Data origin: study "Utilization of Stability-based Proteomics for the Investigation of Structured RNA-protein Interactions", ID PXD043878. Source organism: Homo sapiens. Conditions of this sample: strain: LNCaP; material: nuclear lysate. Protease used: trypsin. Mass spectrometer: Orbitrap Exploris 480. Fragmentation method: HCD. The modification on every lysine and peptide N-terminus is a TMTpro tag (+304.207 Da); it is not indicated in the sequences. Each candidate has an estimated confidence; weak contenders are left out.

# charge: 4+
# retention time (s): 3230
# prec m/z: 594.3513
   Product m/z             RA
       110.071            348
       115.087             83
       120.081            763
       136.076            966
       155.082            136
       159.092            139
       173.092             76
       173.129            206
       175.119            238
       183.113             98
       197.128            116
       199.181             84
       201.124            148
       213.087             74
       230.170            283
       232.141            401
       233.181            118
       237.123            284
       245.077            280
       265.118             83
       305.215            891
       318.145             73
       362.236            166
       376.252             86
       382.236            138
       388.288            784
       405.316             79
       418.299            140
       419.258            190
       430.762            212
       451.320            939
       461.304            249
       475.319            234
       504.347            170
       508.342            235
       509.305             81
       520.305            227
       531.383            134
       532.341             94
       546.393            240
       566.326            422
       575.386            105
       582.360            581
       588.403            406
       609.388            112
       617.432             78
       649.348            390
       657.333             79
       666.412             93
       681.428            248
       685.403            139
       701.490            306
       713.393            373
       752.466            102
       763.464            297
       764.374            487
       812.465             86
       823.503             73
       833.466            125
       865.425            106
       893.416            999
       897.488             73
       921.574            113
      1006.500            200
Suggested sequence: NTEDEILKAAVMK (prob. 0.99)
Modified residues: only the fixed ones
Formula: C86[13C]21H183N19[15N]6O31S
Calculated monoisotopic mass: 2373.3759 Da
Precursor error: +0.1 ppm
Protein match: Cell division cycle 5-like protein (CDC5L, Q99459)
Position in protein: 13-25
Order not shown by the fragments: L7-K8
Peaks accounted for:
* 451.320 = y1
* 582.360 = y2
* 681.428 = y3
* 752.466 = y4
* 823.503 = y5
* 419.258 = b1
* 520.305 = b2
* 649.348 = b3
* 764.374 = b4
* 893.416 = b5
* 1006.500 = b6
* 865.425 = a5
* 575.386 = internal KAA
* 617.432 = internal LKA
* 305.215 = tag ion